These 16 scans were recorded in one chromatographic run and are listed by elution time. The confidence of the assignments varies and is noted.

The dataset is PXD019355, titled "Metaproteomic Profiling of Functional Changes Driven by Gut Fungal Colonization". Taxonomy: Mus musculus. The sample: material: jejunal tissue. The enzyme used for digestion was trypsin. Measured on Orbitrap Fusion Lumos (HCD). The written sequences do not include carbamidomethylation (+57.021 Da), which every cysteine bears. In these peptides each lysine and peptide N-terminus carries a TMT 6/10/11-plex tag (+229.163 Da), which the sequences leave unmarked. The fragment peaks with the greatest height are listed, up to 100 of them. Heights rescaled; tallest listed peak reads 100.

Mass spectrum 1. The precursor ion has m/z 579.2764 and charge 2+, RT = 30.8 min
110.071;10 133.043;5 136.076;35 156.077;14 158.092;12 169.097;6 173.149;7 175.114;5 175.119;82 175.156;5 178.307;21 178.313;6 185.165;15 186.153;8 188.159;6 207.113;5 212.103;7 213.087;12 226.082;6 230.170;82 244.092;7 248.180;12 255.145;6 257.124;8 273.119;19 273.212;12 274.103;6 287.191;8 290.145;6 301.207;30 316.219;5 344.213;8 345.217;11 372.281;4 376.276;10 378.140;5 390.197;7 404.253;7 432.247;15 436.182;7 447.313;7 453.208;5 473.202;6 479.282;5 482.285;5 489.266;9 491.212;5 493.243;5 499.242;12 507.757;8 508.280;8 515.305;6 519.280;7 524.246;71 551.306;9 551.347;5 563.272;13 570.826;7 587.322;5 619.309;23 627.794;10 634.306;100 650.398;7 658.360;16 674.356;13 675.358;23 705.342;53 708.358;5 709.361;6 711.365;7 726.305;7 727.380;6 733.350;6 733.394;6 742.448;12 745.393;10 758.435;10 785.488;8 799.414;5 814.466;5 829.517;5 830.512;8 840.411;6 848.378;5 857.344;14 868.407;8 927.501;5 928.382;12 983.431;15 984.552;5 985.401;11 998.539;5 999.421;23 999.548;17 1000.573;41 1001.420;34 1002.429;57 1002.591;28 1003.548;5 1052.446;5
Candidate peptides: {"AMSDAYDR": "very strong"}
Assignments: {"imm(Y)": 136.076, "y1-NH3": 158.092, "y1": 175.119, "tag ion": 230.170, "y2-NH3": 273.119, "a1": 273.212, "internal-SDA": 274.103, "y2": 290.145, "b1": 301.207, "a2": 404.253, "b2": 432.247, "y3-NH3": 436.182, "y3": 453.208, "b3": 519.280, "y4": 524.246, "b4": 634.306, "b5": 705.342, "y6": 726.305, "a6": 840.411, "y7": 857.344, "b6": 868.407, "b7": 983.431}

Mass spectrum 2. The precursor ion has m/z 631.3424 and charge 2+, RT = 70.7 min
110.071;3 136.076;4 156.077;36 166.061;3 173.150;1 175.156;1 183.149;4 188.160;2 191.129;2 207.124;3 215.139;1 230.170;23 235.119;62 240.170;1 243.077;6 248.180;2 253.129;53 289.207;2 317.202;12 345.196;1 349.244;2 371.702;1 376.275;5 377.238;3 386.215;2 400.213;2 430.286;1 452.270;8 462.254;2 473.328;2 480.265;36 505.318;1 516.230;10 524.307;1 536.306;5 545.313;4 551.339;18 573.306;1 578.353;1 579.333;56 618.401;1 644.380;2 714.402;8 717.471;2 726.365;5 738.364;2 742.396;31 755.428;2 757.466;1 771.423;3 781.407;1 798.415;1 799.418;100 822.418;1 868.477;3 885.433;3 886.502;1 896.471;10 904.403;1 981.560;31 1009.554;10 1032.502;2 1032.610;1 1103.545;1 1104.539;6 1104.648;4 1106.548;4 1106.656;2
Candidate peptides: {"SYVYGPIPH": "very strong"}
Assignments: {"imm(H)": 110.071, "imm(Y)": 136.076, "y1": 156.077, "tag ion": 230.170, "y2-H2O": 235.119, "y2": 253.129, "a1": 289.207, "b1": 317.202, "a2": 452.270, "b2-H2O": 462.254, "b2": 480.265, "a3": 551.339, "b3": 579.333, "a4": 714.402, "b4": 742.396, "a5": 771.423, "b5-H2O": 781.407, "b5": 799.418, "a6": 868.477, "b6": 896.471, "a7": 981.560, "b7": 1009.554}

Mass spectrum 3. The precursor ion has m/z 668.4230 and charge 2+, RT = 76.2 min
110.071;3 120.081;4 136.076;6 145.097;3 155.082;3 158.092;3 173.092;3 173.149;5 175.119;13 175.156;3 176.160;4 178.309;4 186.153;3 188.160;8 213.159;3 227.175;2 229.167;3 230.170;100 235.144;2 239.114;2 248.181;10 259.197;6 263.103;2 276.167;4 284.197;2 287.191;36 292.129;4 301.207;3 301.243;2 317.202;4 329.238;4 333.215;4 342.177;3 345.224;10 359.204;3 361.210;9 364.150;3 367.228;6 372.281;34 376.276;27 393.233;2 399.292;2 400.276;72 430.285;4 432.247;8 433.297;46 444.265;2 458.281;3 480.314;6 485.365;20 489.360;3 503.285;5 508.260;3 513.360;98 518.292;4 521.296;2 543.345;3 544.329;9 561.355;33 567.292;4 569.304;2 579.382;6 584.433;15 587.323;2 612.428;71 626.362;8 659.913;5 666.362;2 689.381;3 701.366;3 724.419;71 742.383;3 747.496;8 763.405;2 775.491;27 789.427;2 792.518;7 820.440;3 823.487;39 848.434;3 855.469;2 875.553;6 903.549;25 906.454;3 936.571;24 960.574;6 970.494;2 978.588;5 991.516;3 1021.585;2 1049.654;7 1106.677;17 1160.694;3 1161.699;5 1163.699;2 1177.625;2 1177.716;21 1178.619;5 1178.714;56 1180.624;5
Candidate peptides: {"GLLVYQGK": "very strong"}
Assignments: {"imm(Y)": 136.076, "internal-LV": 213.159, "internal-LL": 227.175, "tag ion": 230.170, "a1": 259.197, "b1": 287.191, "internal-YQ": 292.129, "a2": 372.281, "y1": 376.276, "b2": 400.276, "y2": 433.297, "a3": 485.365, "b3": 513.360, "y3-H2O": 543.345, "y3-NH3": 544.329, "y3": 561.355, "a4": 584.433, "b4": 612.428, "precursor-NH3++": 659.913, "y4": 724.419, "a5": 747.496, "b5": 775.491, "y5": 823.487, "a6": 875.553, "b6": 903.549, "y6": 936.571, "b7": 960.574, "y7": 1049.654}

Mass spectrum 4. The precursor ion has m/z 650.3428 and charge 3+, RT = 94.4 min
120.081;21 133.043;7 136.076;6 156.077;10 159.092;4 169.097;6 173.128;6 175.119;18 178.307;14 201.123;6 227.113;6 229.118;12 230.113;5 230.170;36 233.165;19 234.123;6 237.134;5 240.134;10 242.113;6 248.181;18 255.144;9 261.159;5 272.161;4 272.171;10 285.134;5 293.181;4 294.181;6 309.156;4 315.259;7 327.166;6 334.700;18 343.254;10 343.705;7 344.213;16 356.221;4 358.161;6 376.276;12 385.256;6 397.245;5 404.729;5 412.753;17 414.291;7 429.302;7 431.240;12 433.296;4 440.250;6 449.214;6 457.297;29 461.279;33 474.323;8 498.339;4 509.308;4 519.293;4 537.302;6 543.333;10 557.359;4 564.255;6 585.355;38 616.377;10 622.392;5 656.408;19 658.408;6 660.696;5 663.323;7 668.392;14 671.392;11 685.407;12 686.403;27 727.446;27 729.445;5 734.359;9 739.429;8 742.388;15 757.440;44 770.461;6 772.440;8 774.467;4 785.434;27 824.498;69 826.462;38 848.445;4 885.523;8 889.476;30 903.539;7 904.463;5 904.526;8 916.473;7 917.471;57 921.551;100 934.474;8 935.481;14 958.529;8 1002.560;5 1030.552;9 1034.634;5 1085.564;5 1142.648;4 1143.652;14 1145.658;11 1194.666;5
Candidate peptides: {"IAEQNMVSIAVGCATR": "strong"}
Assignments: {"imm(C(cam))": 133.043, "y1": 175.119, "tag ion": 230.170, "a1": 315.259, "b1": 343.254, "b2": 414.291, "b3": 543.333, "y5": 564.255, "y6": 663.323, "b4": 671.392, "y7": 734.359, "a5": 757.440, "b5": 785.434, "b6": 916.473, "y9": 934.474}

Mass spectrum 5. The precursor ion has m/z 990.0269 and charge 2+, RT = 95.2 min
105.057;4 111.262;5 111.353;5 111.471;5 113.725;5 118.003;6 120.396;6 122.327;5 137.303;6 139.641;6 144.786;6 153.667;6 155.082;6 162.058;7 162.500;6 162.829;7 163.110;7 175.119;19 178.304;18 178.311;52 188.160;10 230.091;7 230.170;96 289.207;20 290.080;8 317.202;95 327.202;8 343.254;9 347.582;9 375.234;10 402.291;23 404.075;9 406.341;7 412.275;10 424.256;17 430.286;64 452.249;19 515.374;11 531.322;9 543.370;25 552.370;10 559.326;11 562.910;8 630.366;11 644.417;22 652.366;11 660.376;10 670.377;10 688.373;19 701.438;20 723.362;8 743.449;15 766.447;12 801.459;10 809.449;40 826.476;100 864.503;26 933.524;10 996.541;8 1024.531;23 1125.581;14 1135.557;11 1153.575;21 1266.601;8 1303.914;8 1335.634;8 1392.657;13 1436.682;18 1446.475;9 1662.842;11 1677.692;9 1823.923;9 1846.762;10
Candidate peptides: {"SLLTGYCEPPTGVSLR": "very strong"}
Assignments: {"y1": 175.119, "tag ion": 230.170, "a1": 289.207, "internal-CE": 290.080, "b1": 317.202, "y3": 375.234, "a2": 402.291, "b2-H2O": 412.275, "b2": 430.286, "internal-PPTGV": 452.249, "a3": 515.374, "y5": 531.322, "b3": 543.370, "b4": 644.417, "b5": 701.438, "y8-NH3": 809.449, "y8": 826.476, "b6": 864.503, "a7": 996.541, "b7": 1024.531, "a8": 1125.581, "b8-H2O": 1135.557, "b8": 1153.575, "y12": 1335.634, "y13": 1436.682, "y15": 1662.842}

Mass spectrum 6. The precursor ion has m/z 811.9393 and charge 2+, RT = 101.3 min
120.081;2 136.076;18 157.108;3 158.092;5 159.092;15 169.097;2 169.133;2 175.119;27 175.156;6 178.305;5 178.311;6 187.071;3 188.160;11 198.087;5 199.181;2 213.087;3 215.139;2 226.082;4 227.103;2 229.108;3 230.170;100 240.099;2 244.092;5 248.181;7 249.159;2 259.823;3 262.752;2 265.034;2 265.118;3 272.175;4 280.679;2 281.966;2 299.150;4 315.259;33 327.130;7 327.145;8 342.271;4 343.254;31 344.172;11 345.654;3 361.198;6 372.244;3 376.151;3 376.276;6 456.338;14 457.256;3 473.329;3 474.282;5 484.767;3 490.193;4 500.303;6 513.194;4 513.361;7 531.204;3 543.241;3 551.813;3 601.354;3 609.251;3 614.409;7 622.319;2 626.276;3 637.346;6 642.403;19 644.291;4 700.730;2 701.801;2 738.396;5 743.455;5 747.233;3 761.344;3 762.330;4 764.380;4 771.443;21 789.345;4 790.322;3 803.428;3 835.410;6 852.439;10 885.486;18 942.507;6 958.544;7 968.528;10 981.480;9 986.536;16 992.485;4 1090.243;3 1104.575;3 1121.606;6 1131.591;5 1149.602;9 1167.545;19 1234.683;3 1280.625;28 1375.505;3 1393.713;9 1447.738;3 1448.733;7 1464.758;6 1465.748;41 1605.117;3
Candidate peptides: {"ILGEENTYLWR": "very strong"}
Assignments: {"imm(Y)": 136.076, "y1-H2O": 157.108, "y1-NH3": 158.092, "imm(W)": 159.092, "y1": 175.119, "internal-GE": 187.071, "internal-EN-H2O": 226.082, "tag ion": 230.170, "internal-EN": 244.092, "internal-TY": 265.118, "a1": 315.259, "b1": 343.254, "y2-NH3": 344.172, "y2": 361.198, "b2": 456.338, "y3-NH3": 457.256, "y3": 474.282, "b3": 513.361, "a4": 614.409, "y4": 637.346, "b4": 642.403, "y5": 738.396, "a5": 743.455, "b5": 771.443, "precursor-NH3++": 803.428, "y6-NH3": 835.410, "y6": 852.439, "b6": 885.486, "a7": 958.544, "b7-H2O": 968.528, "y7": 981.480, "b7": 986.536, "a8": 1121.606, "b8-H2O": 1131.591, "b8": 1149.602, "y9": 1167.545, "y10": 1280.625}

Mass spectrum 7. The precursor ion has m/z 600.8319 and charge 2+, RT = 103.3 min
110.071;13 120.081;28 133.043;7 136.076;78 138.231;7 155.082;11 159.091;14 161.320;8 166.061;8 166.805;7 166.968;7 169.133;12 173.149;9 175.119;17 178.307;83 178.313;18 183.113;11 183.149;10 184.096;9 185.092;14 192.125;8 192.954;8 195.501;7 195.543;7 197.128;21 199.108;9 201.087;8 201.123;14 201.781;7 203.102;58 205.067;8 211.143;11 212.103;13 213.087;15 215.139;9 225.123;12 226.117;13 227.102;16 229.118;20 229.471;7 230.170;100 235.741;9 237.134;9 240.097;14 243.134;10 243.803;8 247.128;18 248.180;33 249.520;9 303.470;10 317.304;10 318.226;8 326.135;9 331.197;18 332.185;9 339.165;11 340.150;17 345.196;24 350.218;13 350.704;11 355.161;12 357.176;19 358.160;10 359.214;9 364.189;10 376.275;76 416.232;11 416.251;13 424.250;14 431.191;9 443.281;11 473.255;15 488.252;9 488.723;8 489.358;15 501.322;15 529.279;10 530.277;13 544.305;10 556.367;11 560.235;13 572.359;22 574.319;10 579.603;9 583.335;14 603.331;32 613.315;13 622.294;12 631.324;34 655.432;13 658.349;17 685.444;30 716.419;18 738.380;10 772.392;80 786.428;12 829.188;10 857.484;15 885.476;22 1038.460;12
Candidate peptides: {"WQNNLLPS": "weak"}
Assignments: {"imm(W)": 159.091, "y2-H2O": 185.092, "y2": 203.102, "tag ion": 230.170, "b1": 416.251, "b2": 544.305, "b3": 658.349, "b4": 772.392, "a5": 857.484, "b5": 885.476}

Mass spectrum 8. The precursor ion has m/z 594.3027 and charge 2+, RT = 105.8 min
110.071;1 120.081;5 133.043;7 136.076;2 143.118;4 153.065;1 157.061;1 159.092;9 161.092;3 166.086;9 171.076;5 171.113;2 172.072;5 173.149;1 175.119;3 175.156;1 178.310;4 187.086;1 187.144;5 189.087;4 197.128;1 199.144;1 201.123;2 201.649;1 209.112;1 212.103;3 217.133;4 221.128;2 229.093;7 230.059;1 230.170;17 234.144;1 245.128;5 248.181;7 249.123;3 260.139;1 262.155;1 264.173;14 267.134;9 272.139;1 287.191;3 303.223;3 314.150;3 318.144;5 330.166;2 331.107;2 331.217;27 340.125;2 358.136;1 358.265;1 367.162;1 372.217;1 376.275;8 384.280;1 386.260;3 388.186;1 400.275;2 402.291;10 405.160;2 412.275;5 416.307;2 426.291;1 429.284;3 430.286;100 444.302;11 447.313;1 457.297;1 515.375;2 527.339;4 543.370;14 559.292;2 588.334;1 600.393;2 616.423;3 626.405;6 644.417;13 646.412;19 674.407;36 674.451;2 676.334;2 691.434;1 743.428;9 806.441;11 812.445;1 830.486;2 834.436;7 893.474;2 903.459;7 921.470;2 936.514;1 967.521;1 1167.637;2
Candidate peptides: {"TVPFCSTF": "very strong"}
Assignments: {"imm(F)": 120.081, "imm(C(cam))": 133.043, "internal-ST-CO": 161.092, "y1": 166.086, "internal-ST-H2O": 171.076, "internal-ST": 189.087, "internal-VP": 197.128, "internal-PF-CO": 217.133, "tag ion": 230.170, "internal-PF": 245.128, "y2-H2O": 249.123, "y2": 267.134, "a1": 303.223, "b1": 331.217, "a2": 402.291, "internal-PFC": 405.160, "b2-H2O": 412.275, "b2": 430.286, "b3": 527.339, "a4": 646.412, "b4": 674.407, "a5": 806.441, "b5": 834.436, "a6": 893.474, "b6-H2O": 903.459, "b6": 921.470}

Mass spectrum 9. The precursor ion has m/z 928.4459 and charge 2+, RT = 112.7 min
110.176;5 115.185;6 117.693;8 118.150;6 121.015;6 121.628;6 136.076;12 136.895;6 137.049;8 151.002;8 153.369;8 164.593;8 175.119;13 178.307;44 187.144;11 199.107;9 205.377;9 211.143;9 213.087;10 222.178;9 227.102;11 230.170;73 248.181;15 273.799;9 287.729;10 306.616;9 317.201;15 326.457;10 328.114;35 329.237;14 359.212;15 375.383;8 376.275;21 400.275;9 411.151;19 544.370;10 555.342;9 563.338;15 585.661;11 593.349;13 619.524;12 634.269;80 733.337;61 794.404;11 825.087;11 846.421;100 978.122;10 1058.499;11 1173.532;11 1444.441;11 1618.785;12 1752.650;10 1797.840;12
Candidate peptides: {"ECDVLPDDTVSTLY": "moderate"}
Assignments: {"imm(Y)": 136.076, "tag ion": 230.170, "internal-PDD": 328.114, "b1": 359.212, "b3": 634.269, "b4": 733.337, "b5": 846.421, "b7": 1058.499, "b8": 1173.532}

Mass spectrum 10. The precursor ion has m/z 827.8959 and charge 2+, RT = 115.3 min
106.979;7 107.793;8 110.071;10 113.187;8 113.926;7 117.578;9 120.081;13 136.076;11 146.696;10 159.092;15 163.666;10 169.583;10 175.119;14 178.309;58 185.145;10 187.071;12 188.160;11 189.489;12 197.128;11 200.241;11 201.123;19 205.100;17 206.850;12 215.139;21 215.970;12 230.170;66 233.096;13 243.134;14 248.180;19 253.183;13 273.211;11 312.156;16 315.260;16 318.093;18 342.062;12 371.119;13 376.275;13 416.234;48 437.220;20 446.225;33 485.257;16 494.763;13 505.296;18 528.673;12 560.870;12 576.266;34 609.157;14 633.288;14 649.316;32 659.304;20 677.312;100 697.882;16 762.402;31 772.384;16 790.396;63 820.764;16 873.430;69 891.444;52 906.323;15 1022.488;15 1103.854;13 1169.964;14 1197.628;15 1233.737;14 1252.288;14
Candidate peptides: {"ADCTITMADSDLL": "very strong"}
Assignments: {"tag ion": 230.170, "a1": 273.211, "internal-DSD": 318.093, "b2": 416.234, "b3": 576.266, "a4": 649.316, "b4-H2O": 659.304, "b4": 677.312, "a5": 762.402, "b5-H2O": 772.384, "b5": 790.396, "b6-H2O": 873.430, "b6": 891.444, "b7": 1022.488}

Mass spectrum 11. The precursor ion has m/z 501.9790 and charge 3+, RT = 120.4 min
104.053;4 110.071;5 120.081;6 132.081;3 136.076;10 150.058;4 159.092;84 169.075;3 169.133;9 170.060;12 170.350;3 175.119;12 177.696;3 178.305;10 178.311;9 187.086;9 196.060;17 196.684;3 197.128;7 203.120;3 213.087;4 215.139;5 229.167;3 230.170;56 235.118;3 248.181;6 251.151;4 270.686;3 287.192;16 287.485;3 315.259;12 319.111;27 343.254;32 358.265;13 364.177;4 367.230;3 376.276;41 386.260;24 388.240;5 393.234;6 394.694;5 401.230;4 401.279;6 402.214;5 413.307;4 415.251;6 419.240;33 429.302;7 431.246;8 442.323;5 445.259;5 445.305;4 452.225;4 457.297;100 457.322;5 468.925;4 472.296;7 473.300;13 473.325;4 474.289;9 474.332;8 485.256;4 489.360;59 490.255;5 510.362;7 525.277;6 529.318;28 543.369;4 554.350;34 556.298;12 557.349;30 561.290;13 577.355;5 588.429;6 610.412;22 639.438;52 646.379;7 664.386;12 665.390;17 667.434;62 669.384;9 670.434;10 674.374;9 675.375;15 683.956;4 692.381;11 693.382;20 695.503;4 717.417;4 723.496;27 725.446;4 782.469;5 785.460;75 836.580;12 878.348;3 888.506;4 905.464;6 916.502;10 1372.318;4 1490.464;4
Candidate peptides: {"LVDLDMVLK": "very strong"}
Assignments: {"imm(M)": 104.053, "tag ion": 230.170, "a1": 315.259, "b1": 343.254, "y1-H2O": 358.265, "y1": 376.276, "b2": 442.323, "y6++": 474.289, "y2": 489.360, "b3": 557.349, "y3": 588.429, "b4": 670.434, "b5": 785.460, "a6": 888.506, "b6": 916.502}

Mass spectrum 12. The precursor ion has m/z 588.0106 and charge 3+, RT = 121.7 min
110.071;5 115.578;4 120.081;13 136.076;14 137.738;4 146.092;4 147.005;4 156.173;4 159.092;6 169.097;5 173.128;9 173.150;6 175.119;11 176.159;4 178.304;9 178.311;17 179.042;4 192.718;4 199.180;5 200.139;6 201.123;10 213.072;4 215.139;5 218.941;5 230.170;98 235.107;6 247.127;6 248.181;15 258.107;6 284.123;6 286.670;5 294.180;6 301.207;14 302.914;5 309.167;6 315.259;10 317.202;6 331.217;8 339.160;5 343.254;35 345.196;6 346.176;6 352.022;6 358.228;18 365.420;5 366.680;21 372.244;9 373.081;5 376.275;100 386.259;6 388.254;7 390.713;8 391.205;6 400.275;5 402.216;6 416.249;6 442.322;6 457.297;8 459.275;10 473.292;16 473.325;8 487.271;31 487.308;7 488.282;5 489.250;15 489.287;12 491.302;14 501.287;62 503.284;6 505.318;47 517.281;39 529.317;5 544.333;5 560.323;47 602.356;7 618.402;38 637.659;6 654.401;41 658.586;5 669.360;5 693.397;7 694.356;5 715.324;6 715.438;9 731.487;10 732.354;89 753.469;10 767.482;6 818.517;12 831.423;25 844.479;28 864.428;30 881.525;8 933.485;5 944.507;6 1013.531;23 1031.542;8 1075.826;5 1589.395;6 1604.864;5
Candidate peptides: {"ICNDVLSLLEK": "very strong"}
Assignments: {"tag ion": 230.170, "a1": 315.259, "b1": 343.254, "y1": 376.275, "y6-H2O++": 457.297, "y2-H2O": 487.308, "b2": 503.284, "y2": 505.318, "y3": 618.402, "b4-NH3": 715.324, "y4": 731.487, "b4": 732.354, "y5": 818.517, "b5": 831.423, "b6": 944.507, "b7-H2O": 1013.531, "b7": 1031.542}

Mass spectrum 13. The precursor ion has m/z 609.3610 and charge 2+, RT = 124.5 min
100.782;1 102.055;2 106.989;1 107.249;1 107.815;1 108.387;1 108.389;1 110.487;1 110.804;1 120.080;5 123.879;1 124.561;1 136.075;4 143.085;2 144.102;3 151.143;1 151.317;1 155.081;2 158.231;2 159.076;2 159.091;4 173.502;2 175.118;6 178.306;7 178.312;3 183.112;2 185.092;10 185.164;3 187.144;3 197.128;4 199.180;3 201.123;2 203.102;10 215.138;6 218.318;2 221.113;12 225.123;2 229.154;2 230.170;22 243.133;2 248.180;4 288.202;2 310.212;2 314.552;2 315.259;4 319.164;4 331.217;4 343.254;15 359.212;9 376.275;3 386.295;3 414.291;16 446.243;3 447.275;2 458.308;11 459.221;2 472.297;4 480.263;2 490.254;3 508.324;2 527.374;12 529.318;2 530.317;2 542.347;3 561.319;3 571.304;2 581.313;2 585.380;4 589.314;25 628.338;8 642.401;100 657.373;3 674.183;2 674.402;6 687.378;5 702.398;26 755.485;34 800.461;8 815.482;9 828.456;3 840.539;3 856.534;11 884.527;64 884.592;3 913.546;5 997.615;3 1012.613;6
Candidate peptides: {"LALDIEITT": "very strong"}
Assignments: {"y1-H2O": 102.055, "internal-IT-CO": 187.144, "internal-IT-H2O": 197.128, "y2-H2O": 203.102, "internal-IT": 215.138, "y2": 221.113, "internal-IE-H2O": 225.123, "tag ion": 230.170, "internal-IE": 243.133, "a1": 315.259, "b1": 343.254, "a2": 386.295, "b2": 414.291, "b3": 527.374, "b4": 642.401, "b5": 755.485, "a6": 856.534, "b6": 884.527, "b7": 997.615}

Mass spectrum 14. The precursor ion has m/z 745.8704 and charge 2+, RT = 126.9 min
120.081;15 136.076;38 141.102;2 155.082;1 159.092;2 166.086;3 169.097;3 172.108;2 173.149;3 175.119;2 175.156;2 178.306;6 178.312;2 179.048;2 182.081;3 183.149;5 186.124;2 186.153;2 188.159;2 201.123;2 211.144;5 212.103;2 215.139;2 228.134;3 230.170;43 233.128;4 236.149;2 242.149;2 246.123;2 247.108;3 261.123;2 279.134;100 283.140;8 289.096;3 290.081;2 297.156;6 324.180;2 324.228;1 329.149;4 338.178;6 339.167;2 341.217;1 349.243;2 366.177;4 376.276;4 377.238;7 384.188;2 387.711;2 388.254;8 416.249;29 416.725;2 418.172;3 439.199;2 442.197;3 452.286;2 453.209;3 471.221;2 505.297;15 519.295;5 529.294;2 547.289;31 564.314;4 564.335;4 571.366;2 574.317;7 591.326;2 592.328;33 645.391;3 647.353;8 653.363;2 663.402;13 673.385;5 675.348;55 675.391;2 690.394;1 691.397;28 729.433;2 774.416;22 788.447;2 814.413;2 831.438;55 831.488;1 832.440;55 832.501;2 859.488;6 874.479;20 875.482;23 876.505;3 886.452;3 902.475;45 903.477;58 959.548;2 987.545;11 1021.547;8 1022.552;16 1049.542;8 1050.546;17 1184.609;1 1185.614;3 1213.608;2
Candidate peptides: {"WMQVGAFYPY": "very strong"}
Assignments: {"imm(F)": 120.081, "imm(Y)": 136.076, "imm(W)": 159.092, "y1": 182.081, "internal-QV": 228.134, "tag ion": 230.170, "y2-H2O": 261.123, "y2": 279.134, "a1": 388.254, "b1": 416.249, "internal-GAFY": 439.199, "y3": 442.197, "a2": 519.295, "b2": 547.289, "a3": 647.353, "b3": 675.348, "b4": 774.416, "b5-NH3": 814.413, "b5": 831.438, "b5 M+1": 832.440, "a6": 874.479, "b6": 902.475, "a7": 1021.547, "b7": 1049.542}

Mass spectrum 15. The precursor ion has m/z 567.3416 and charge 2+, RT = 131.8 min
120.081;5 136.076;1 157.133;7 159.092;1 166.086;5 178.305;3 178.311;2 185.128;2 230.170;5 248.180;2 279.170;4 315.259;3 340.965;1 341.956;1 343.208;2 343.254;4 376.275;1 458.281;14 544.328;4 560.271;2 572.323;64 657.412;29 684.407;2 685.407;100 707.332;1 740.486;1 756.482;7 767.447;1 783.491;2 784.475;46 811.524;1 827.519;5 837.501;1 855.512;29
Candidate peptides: {"LDNLVAIF": "very strong"}
Assignments: {"imm(F)": 120.081, "internal-AI-CO": 157.133, "y1": 166.086, "internal-AI": 185.128, "tag ion": 230.170, "y2": 279.170, "a1": 315.259, "b1": 343.254, "b2": 458.281, "a3": 544.328, "b3": 572.323, "a4": 657.412, "b4": 685.407, "a5": 756.482, "b5-NH3": 767.447, "b5": 784.475, "a6": 827.519, "b6-H2O": 837.501, "b6": 855.512}

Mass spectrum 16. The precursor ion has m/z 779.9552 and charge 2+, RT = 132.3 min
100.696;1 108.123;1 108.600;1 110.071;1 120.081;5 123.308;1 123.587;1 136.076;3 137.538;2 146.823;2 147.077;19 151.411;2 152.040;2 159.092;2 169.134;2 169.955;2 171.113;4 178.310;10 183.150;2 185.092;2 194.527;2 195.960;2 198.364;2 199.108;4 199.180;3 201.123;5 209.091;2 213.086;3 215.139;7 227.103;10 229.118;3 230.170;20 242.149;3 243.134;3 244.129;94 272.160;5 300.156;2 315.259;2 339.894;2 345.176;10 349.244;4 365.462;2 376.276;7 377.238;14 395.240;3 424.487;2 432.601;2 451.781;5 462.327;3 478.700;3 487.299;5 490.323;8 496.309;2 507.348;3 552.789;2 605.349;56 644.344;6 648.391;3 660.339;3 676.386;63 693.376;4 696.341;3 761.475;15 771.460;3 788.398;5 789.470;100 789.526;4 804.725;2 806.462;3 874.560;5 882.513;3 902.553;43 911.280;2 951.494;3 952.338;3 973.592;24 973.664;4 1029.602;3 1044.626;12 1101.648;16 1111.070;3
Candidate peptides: {"FIDALLAAGITPQ": "very strong"}
Assignments: {"imm(F)": 120.081, "y1": 147.077, "internal-GI": 171.113, "internal-TP": 199.108, "internal-ID-CO": 201.123, "internal-IT": 215.139, "y2-NH3": 227.103, "internal-ID": 229.118, "tag ion": 230.170, "internal-AGI": 242.149, "y2": 244.129, "internal-GIT": 272.160, "internal-IDA": 300.156, "y3": 345.176, "a1": 349.244, "b1": 377.238, "a2": 462.327, "b2": 490.323, "b3": 605.349, "a4": 648.391, "b4": 676.386, "a5": 761.475, "b5-H2O": 771.460, "b5": 789.470, "a6": 874.560, "b6": 902.553, "b7": 973.592, "b8": 1044.626, "b9": 1101.648}